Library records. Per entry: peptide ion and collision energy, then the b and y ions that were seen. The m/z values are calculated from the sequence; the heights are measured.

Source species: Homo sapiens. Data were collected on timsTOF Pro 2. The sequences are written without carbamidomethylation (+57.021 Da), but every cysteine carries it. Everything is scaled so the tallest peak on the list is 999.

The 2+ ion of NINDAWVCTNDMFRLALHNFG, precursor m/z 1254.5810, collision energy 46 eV
474.210 842 y4
528.241 730 b5
714.321 887 b6
813.389 999 b7
1205.625 629 y10
1434.695 662 y12
1695.773 337 y14

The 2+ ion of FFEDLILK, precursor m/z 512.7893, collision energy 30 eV
260.197 788 y2
295.144 419 b2
373.281 338 y3
424.187 264 b3
486.365 341 y4
539.214 222 b4
601.392 538 y5
652.298 200 b5
730.435 999 y6
765.382 225 b6
877.503 524 y7

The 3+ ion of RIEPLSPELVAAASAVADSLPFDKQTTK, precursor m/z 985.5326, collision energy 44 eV
349.208 496 y3
518.295 627 b9^2+
567.830 316 b10^2+
582.817 894 y10^2+
603.348 999 b11^2+
605.362 428 y5
638.867 739 b12^2+
674.385 602 b13^2+
675.849 478 y12^2+
696.404 62 b6
717.901 633 b14^2+
725.383 403 y13^2+
802.954 776 b16^2+
838.473 552 b17^2+
895.986 521 b18^2+
922.499 329 b8
939.502 571 b19^2+
964.510 602 y8
1044.570 56 b21^2+
1077.594 434 y9
1134.652 509 b10
1279.653 453 y11
1303.695 385 b25^2+
1347.763 397 b13
1350.690 323 y12
1520.796 316 y14
1678.865 267 y16

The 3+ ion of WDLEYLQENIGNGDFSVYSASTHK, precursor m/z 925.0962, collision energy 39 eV
284.172 425 y2
302.114 596 b2
472.251 445 y4
543.289 316 y5
544.240 419 b4
563.780 559 y10^2+
621.293 513 y11^2+
630.321 497 y6
707.304 564 b5
735.336 699 y14^2+
793.384 704 y7
820.388 999 b6
892.452 409 y8
913.421 140 y17^2+
948.446 745 b7
977.451 243 y18^2+
979.484 135 y9
1033.993 445 y19^2+
1077.489 419 b8
1115.524 166 y20^2+
1126.553 414 y10
1180.046 626 y21^2+
1236.588 192 y22^2+
1294.101 311 y23^2+
1304.616 274 b10
1361.637 362 b11

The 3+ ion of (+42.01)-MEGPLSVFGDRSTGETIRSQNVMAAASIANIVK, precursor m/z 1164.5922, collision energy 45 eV
473.308 573 y4
544.345 286 y5
570.259 567 b5
657.291 444 b6
657.429 286 y6
944.028 999 y18^2+
957.573 175 y10
1088.613 315 y11
1202.582 736 b22^2+
1209.150 181 y23^2+
1268.102 421 b23^2+
1374.658 280 b26^2+

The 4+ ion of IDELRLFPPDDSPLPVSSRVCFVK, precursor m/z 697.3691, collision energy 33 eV
246.181 530 y2
314.177 561 b5^2+
358.161 980 b3
444.253 801 b7^2+
492.779 555 b8^2+
589.821 771 y10^2+
598.819 604 b10^2+
627.346 456 b5
646.363 900 y11^2+
656.333 506 b11^2+
694.890 654 y12^2+
699.849 487 b12^2+
738.406 999 y13^2+
740.430 469 b6
795.919 789 y14^2+
808.450 537 y6
853.433 407 y15^2+
853.443 456 b15^2+
887.499 938 b7
901.959 524 y16^2+
902.978 314 b16^2+
950.485 672 y17^2+
982.514 382 y8
984.551 351 b8
1081.582 284 y9
1178.635 641 y10
1388.772 407 y12
1475.804 111 y13
1495.743 234 b13

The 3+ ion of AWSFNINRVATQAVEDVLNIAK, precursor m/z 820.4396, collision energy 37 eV
258.124 463 b2
345.156 272 b3
445.277 188 y4
451.253 387 y8^2+
495.251 272 b8^2+
536.306 333 y10^2+
544.785 498 b9^2+
558.361 249 y5
580.304 429 b10^2+
600.335 463 y11^2+
606.267 379 b5
630.828 501 b11^2+
650.859 524 y12^2+
657.429 425 y6
686.378 321 y13^2+
694.857 253 b12^2+
719.351 111 b6
730.376 831 b13^2+
772.456 318 y7
779.910 421 b14^2+
833.394 398 b7
844.431 295 b15^2+
870.984 448 y16^2+
901.499 539 y8
901.945 38 b16^2+
927.526 371 y17^2+
951.479 425 b17^2+
984.547 501 y18^2+
989.495 103 b8
1000.567 406 y9
1058.081 348 y19^2+
1071.604 448 y10
1088.564 383 b9
1101.598 999 y20^2+
1121.584 432 b20^2+
1157.103 287 b21^2+
1159.601 176 b10
1199.663 176 y11
1260.648 88 b11
1300.711 425 y12
1388.707 203 b12
1459.744 210 b13